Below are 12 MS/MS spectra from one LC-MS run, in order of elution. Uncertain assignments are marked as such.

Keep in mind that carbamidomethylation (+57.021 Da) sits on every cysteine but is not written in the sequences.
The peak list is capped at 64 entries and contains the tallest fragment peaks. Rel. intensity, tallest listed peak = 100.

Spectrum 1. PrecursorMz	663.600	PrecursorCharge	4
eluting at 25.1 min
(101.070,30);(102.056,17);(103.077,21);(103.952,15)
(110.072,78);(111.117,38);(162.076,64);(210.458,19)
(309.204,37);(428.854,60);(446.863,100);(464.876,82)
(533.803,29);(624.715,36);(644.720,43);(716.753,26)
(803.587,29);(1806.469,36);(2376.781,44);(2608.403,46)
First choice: not identified

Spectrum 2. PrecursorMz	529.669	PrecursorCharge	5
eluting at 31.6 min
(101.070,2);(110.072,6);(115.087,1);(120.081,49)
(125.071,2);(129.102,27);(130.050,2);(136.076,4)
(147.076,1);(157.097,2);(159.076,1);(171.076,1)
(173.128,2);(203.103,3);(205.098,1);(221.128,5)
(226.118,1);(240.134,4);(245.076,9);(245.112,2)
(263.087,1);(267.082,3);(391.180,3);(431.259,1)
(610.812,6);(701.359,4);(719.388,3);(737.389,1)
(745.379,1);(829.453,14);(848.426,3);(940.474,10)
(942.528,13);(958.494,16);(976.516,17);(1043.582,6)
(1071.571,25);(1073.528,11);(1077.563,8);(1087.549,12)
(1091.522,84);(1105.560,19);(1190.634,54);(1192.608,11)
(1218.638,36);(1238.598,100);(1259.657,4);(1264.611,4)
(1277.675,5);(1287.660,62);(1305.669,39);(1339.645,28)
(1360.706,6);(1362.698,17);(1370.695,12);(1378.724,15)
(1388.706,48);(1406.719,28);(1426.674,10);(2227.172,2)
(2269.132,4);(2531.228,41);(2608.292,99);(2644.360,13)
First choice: IARMKARDEFSTFGTRKEEKED (prob. 90%)
Peaks accounted for:
120.081: imm(F)
159.076: int(GT)
205.098: int(FG)
245.076: y2-H2O
263.087: y2
391.180: y3
942.528: b8
1043.582: a9
1071.571: b9
1073.528: y9-H2O
1091.522: y9
1218.638: b10
1238.598: y10
1277.675: a11
1287.660: b11-H2O
1305.669: b11
1339.645: y11
1378.724: a12
1388.706: b12-H2O
1406.719: b12
1426.674: y12
2531.228: y21

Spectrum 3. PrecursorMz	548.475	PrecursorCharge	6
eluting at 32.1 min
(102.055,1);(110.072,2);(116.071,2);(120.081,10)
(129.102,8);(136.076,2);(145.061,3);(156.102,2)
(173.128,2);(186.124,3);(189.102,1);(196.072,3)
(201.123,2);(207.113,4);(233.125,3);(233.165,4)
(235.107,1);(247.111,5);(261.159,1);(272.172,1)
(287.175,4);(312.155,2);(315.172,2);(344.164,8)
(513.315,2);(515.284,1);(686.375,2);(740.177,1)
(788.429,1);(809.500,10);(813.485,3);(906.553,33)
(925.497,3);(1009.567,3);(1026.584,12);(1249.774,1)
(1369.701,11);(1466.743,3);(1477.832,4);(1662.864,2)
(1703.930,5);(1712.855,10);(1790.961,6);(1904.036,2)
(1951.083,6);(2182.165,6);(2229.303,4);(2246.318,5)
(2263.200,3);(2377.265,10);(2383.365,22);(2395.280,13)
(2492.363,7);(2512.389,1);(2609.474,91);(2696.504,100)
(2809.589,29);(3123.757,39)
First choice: none found

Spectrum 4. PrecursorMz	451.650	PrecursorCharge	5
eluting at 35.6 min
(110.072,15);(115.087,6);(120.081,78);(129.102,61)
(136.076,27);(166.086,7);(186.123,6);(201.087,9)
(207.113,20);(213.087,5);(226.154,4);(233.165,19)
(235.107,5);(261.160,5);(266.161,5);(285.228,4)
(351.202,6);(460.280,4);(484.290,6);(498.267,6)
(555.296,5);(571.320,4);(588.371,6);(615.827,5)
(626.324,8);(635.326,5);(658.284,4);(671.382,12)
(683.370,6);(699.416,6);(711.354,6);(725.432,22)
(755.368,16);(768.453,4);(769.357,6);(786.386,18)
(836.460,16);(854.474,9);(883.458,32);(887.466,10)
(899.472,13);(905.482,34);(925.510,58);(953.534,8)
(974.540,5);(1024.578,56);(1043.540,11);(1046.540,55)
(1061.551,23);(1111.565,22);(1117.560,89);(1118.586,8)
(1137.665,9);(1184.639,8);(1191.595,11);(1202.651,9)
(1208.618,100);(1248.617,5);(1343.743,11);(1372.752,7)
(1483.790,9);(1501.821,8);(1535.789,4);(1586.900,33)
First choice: AYKEGRLSPDIVAEHKKLEA (prob. 90%)
Peaks accounted for:
110.072: imm(H)
136.076: imm(Y)
201.087: y2-H2O
207.113: a2
235.107: b2
460.280: y4
588.371: y5
615.827: b11++
725.432: y6
836.460: y7-H2O
854.474: y7
887.466: b8-H2O
905.482: b8
925.510: y8
1024.578: y9
1117.560: b10
1137.665: y10

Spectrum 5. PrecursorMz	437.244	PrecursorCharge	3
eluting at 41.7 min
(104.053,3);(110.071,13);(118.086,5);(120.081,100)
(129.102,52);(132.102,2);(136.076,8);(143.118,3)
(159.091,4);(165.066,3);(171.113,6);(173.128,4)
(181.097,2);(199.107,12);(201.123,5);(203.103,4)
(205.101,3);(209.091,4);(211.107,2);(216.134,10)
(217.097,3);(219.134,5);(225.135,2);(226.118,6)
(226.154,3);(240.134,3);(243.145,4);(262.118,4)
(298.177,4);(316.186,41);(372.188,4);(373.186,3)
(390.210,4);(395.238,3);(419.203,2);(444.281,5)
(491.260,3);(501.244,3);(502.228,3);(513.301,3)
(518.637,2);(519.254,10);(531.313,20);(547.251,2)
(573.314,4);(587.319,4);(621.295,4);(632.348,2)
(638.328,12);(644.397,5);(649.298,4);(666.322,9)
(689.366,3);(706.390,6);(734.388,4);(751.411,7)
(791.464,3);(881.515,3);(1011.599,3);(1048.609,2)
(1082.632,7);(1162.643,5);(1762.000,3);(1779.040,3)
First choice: FNKEFLSKPTV (prob. 99%)
Peaks accounted for:
118.086: y1
120.081: imm(F)
171.113: int(PT-CO)
181.097: int(PT-H2O)
199.107: int(PT)
201.123: y2-H2O
216.134: int(SK)
219.134: y2
226.154: int(KP)
243.145: int(NK)
262.118: b2
298.177: y3-H2O
316.186: y3
372.188: int(NKE)
373.186: b3-NH3
390.210: b3
444.281: y4
491.260: a4
501.244: b4-H2O
502.228: b4-NH3
513.301: y5-H2O
519.254: b4
531.313: y5
573.314: y10-NH3++
638.328: a5
644.397: y6
649.298: b5-NH3
666.322: b5
791.464: y7
1048.609: y9
1162.643: y10

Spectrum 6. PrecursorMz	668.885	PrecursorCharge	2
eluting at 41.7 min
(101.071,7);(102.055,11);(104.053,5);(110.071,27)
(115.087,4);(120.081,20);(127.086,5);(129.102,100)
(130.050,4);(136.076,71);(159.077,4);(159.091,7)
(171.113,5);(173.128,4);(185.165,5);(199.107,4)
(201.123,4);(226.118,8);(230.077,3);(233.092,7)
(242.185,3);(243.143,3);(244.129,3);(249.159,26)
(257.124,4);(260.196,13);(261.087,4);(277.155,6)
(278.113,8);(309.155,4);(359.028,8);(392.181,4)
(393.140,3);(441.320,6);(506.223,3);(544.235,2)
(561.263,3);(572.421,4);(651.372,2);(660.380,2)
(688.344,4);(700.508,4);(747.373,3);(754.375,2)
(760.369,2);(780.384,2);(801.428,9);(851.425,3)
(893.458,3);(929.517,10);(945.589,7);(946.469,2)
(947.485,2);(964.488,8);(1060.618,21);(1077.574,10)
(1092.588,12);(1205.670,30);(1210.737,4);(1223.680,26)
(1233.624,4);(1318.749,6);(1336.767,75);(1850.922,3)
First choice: LYDNMKKALKL (prob. 99%)
Peaks accounted for:
104.053: imm(M)
136.076: imm(Y)
242.185: y2-H2O
249.159: a2
260.196: y2
277.155: b2
392.181: b3
393.140: int(YDN)
441.320: int(KKAL)
506.223: b4
700.508: y6
893.458: b7
945.589: y8
964.488: b8
1060.618: y9
1077.574: b9
1205.670: b10
1223.680: y10
1336.767: parent

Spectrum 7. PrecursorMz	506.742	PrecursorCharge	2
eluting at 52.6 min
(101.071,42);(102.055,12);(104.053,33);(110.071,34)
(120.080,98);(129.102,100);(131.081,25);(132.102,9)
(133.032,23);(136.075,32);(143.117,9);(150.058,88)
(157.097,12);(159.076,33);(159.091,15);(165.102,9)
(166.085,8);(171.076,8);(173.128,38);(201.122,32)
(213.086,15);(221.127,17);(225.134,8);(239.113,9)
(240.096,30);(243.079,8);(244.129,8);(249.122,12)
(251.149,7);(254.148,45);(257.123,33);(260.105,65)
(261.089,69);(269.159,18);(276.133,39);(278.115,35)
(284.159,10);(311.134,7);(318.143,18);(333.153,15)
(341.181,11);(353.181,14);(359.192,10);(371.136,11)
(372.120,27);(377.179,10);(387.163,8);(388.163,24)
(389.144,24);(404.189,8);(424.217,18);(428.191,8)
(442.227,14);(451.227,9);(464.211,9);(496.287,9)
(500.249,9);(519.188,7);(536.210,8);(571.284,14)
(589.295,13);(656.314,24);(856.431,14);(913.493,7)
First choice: ASLSTFQQM (prob. 90%)
Peaks accounted for:
101.071: imm(Q)
104.053: imm(M)
120.080: imm(F)
131.081: a2
150.058: y1
159.076: b2
254.148: b3-H2O
260.105: y2-H2O
261.089: y2-NH3
278.115: y2
341.181: b4-H2O
359.192: b4
377.179: int(TFQ)
388.163: y3-H2O
389.144: y3-NH3
442.227: b5-H2O
464.211: int(STFQ)
536.210: y4-NH3
589.295: b6-H2O

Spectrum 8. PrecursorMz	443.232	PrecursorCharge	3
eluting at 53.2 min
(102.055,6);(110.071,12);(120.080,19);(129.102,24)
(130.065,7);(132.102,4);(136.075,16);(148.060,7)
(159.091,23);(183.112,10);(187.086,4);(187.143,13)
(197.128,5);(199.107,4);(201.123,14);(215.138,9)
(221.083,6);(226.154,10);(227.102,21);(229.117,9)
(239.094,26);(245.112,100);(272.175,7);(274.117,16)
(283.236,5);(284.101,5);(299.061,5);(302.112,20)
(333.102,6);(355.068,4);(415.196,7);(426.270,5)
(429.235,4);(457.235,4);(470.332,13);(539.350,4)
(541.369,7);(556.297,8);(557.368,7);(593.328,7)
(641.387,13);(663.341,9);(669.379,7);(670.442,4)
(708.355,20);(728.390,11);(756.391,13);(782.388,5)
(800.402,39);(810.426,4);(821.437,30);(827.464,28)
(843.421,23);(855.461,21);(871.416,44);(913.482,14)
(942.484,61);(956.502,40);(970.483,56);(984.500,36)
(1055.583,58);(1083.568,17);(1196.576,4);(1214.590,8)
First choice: LDWIHRYVPE (prob. 99%)
Peaks accounted for:
102.055: imm(E)
110.071: imm(H)
136.075: imm(Y)
148.060: y1
159.091: imm(W)
201.123: a2
227.102: y2-H2O
229.117: b2
245.112: y2
415.196: b3
556.297: int(HRYV)
593.328: int(WIHR)
663.341: y5
782.388: y6-H2O
800.402: y6
821.437: b6
913.482: y7
956.502: a7
984.500: b7
1083.568: b8
1196.576: y9-H2O
1214.590: y9

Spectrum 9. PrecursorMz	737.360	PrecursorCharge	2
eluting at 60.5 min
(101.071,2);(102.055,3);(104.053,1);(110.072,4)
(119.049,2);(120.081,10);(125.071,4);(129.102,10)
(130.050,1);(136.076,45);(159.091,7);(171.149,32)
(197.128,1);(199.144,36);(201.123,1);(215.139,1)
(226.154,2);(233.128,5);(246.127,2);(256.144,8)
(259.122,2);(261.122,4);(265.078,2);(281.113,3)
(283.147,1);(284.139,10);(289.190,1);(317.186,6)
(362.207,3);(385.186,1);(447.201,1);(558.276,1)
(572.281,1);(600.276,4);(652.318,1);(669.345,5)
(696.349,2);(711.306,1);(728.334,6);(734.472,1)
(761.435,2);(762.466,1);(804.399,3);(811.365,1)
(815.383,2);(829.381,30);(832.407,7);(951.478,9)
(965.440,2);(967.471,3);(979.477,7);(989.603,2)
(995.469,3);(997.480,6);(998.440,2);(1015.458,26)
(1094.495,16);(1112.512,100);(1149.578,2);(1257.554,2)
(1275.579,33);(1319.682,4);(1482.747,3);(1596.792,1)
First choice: VVYPWTQRYFD (prob. 98%)
Peaks accounted for:
101.071: imm(Q)
120.081: imm(F)
136.076: imm(Y)
159.091: imm(W)
171.149: a2
199.144: b2
233.128: int(YP-CO)
256.144: int(PW-CO)
261.122: int(YP)
281.113: y2
284.139: int(PW)
362.207: b3
385.186: int(PWT)
447.201: int(YPW)
600.276: y4
669.345: int(PWTQR)
711.306: y5-NH3
728.334: y5
811.365: y6-H2O
829.381: y6
832.407: int(PWTQRY)
998.440: y7-NH3
1015.458: y7
1094.495: y8-H2O
1112.512: y8
1275.579: y9

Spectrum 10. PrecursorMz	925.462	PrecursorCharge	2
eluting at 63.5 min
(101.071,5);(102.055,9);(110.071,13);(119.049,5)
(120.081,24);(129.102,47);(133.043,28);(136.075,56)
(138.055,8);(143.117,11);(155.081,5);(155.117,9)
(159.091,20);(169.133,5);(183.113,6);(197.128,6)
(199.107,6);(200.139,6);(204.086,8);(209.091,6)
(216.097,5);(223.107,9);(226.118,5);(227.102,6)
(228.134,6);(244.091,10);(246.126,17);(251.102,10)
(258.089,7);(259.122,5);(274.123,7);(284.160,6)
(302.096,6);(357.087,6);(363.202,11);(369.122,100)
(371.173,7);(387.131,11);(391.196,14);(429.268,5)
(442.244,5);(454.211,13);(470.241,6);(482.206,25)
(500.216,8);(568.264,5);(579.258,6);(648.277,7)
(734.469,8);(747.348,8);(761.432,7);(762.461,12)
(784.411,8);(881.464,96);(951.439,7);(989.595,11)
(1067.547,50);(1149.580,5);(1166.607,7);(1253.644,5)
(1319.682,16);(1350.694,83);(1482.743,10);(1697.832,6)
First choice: EPCLPSVWPGPCRPVV (prob. 99%)
Peaks accounted for:
102.055: a1
133.043: imm(C(cam))
155.081: int(PG)
159.091: imm(W)
169.133: int(PV-CO)
197.128: int(PV)
199.107: a2
209.091: b2-H2O
227.102: b2
246.126: int(CL-CO)
258.089: int(PC)
274.123: int(CL)
284.160: int(PSV)
369.122: b3-H2O
371.173: int(PCL)
387.131: b3
470.241: int(PSVW)
482.206: b4-H2O
500.216: b4
568.264: int(PGPCR)
579.258: b5-H2O
784.411: y7
881.464: y8
951.439: b8-H2O
1067.547: y9
1149.580: y10-NH3
1166.607: y10
1253.644: y11
1350.694: y12

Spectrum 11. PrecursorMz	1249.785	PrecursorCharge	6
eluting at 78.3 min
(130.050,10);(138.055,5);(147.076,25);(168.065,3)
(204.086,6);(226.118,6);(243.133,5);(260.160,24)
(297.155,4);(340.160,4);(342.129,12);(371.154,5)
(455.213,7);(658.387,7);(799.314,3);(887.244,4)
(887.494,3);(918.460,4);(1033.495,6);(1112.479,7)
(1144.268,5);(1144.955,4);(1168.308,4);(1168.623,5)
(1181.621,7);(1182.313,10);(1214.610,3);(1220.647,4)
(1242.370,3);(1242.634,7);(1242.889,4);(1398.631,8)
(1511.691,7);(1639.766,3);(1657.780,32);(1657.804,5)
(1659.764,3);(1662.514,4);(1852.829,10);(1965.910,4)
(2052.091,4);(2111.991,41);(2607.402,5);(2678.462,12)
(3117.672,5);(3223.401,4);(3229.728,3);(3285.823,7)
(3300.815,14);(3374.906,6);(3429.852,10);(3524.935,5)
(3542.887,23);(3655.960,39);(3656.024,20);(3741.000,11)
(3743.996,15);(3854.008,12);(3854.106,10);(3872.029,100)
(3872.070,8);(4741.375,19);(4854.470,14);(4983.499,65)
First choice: unidentified

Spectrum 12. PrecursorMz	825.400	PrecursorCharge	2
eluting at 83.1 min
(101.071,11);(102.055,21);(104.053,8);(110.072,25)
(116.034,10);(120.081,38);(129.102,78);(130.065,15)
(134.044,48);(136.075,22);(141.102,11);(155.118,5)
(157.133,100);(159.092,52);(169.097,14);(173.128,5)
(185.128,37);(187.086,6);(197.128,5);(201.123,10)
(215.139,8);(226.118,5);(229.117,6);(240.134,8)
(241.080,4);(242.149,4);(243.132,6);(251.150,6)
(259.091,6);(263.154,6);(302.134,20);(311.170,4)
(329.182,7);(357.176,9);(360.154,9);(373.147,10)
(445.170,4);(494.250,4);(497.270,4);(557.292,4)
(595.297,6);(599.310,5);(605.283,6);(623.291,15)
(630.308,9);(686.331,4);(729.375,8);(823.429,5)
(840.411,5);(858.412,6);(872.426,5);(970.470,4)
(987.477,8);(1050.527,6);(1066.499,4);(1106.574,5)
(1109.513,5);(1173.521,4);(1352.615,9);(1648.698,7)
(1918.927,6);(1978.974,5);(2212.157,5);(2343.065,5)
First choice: none found

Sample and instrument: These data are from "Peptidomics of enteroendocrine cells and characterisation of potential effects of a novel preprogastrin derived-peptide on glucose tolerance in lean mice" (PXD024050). organism=Mus musculus. Enzyme: none (no digestion step). Run on Q Exactive.